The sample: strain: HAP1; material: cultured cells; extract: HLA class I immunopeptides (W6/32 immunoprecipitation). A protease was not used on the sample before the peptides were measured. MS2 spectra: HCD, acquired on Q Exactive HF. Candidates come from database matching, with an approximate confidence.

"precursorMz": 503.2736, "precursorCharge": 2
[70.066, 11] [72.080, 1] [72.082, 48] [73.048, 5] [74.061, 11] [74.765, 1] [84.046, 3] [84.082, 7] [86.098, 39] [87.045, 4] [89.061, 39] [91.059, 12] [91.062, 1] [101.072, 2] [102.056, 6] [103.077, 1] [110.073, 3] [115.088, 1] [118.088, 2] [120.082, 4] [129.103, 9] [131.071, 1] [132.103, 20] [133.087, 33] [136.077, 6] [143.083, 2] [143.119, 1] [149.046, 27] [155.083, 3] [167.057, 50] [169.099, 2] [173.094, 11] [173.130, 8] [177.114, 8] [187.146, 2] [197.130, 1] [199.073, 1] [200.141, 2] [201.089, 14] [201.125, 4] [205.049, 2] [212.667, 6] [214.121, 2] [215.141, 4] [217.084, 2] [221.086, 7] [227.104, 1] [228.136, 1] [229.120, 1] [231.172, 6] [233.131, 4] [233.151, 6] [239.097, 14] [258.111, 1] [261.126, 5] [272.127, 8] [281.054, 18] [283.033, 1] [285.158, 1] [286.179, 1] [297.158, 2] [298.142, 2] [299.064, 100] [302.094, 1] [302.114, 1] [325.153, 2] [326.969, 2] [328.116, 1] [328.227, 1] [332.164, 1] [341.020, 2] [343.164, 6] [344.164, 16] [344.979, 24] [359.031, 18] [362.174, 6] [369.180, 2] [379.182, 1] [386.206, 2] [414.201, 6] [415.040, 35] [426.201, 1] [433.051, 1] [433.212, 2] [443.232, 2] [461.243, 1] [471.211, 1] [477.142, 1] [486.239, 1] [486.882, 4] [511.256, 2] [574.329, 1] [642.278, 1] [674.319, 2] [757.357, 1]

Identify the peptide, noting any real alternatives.
AEAAAPYTVL
Match confidence: almost certain

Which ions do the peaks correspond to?
70.07: imm P; 72.08: imm V; 74.06: imm T; 84.05: imm E-18; 86.10: imm L/I; 102.06: imm E; 132.10: y1; 136.08: imm Y; 173.09: a2; 201.09: b2; 231.17: y2; 272.13: b3; 325.15: b4-18; 343.16: b4; 386.21: a5; 414.20: b5; 511.26: b6; 574.33: y5-18; 674.32: b7; 757.36: b8-18

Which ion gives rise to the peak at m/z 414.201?
What appears at m/z 414.201 is b5, namely the first 5 residues (AEAAA), charge 1+.

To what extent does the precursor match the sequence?
The calculated m/z is 503.2662, so the error is +14.7 ppm.

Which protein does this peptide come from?
Latent-transforming growth factor beta-binding protein 4 (LTBP4, Q8N2S1), residues 261 to 270.